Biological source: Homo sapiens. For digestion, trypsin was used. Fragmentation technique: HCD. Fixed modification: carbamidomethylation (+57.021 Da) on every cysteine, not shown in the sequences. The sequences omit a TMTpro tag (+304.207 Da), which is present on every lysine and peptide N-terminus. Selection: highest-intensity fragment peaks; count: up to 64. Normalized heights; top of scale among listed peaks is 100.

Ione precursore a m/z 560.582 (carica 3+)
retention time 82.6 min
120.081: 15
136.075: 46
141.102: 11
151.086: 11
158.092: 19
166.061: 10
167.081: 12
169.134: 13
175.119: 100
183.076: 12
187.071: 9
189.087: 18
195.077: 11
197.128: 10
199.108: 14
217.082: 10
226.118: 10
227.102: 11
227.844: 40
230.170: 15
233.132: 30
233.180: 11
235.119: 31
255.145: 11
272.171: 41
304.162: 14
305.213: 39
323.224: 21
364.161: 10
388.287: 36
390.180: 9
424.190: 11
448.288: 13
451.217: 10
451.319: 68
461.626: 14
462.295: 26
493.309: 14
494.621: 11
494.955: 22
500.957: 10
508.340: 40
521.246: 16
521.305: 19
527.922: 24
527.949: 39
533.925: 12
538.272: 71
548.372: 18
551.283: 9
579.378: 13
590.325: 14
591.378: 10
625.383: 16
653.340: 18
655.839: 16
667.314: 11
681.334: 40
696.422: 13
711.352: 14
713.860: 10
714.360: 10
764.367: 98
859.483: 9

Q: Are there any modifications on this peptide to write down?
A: Reportable modification: yes; phosphorylation on S1.

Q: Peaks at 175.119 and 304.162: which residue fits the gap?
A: They sit 129.043 apart, and that matches glutamate (E) (residue mass 129.043).

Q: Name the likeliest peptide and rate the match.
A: S(ph)FCHPEPHER
Reliability: 0.99

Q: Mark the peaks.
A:
* 120.08 = imm(F)
* 158.09 = y1-NH3
* 175.12 = y1
* 304.16 = y2
* 305.21 = intact tag
* 364.16 = internal HPE
* 424.19 = y3-NH3
* 451.22 = y7^2
* 521.25 = y4-NH3
* 521.31 = b2-H3PO4
* 527.92 = parent-H3PO4^3
* 538.27 = y4
* 667.31 = y5
* 681.33 = b3-H3PO4
* 764.37 = y6

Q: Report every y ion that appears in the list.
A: y1, y2, y4, y5, y6 and y7.